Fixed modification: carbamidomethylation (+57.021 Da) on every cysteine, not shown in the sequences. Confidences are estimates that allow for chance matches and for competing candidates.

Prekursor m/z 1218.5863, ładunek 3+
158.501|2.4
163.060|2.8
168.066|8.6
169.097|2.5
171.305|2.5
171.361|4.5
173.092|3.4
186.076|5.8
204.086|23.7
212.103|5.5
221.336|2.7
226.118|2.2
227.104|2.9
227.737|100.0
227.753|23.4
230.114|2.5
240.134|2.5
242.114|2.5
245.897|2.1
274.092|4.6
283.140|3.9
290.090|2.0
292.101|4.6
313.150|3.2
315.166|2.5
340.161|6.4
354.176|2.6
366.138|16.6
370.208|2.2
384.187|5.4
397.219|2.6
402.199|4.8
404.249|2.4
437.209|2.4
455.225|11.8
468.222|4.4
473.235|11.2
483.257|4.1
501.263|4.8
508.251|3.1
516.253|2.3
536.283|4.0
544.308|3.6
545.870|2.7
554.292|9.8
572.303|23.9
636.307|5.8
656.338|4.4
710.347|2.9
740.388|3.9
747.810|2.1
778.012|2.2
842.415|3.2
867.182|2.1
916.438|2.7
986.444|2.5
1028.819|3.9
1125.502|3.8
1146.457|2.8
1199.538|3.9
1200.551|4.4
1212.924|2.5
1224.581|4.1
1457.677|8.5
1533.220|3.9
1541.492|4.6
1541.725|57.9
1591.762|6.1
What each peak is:
| m/z | ion |
|---|---|
| 404.249 | y4 |
| 656.338 | y6 +HD |
| 842.415 | y7 +W |
| 1199.538 | y10 +NNE |
| 1457.677 | y24++ |
| 1541.725 | y26++ +PA |
| 315.166 | b4 |
| 402.199 | b5 +S |
| 473.235 | b6 +A |
| 572.303 | b7 +V |
| 740.388 | b9 +PA |
| 501.263 | y5-H2O |
| 1533.220 | y26-NH3++ |
| 384.187 | b5-H2O |
| 455.225 | b6-H2O |
| 554.292 | b7-H2O |
| 544.308 | a7 |
| 1212.924 | precursor-NH3+++ |
| 283.140 | int. APN |
| 340.161 | int. PNQ |
| 354.176 | int. QQP |
| 468.222 | int. PNQQ |
| 508.251 | int. PAPNQ |
| 636.307 | int. PAPNQQ |
| 1200.551 | y10 M+1 |
Plausible peptides: {"AAATSAVPAPNQQPEVFCNQIFINNEWHDAVSK": "fairly confident"}
Theoretical neutral mass: 3652.7369 Da; Bond coverage: 9 of 32; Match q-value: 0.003; Neutral mass: 3652.737 Da

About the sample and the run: Protease: trypsin. Fragmentation mode: HCD.